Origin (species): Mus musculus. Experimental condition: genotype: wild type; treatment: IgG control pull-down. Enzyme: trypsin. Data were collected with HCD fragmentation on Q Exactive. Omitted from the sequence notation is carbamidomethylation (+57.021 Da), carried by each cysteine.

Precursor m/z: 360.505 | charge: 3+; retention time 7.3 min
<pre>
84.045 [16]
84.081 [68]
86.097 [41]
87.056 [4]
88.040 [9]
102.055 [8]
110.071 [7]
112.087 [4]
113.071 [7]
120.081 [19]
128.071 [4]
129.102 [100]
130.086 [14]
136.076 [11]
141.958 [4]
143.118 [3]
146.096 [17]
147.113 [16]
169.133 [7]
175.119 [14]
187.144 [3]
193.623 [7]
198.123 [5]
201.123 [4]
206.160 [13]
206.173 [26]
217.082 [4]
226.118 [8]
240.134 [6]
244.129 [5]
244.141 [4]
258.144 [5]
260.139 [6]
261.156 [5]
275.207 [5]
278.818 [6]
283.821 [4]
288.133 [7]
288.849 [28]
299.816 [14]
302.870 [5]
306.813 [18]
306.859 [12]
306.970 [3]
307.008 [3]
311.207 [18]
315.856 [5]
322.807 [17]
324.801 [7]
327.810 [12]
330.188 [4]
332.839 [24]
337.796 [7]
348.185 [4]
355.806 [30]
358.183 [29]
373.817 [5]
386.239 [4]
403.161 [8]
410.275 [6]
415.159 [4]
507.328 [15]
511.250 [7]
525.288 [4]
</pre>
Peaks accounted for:
Imm-E-H2O 84.045
Imm-K-NH3 84.081
Imm-N 87.056
Imm-D 88.040
Imm-E 102.055
Imm-F 120.081
y1-H2O 129.102
y1-NH3 130.086
a1 146.096
y1 147.113
y3-H2O²⁺ 193.623
y4²⁺ 260.139
y2 275.207
b2 288.133
y3-H2O 386.239
b3 403.161
Top candidate: (+26)-FNDGTDEKK - 40%
Neutral mass: 1078.493 Da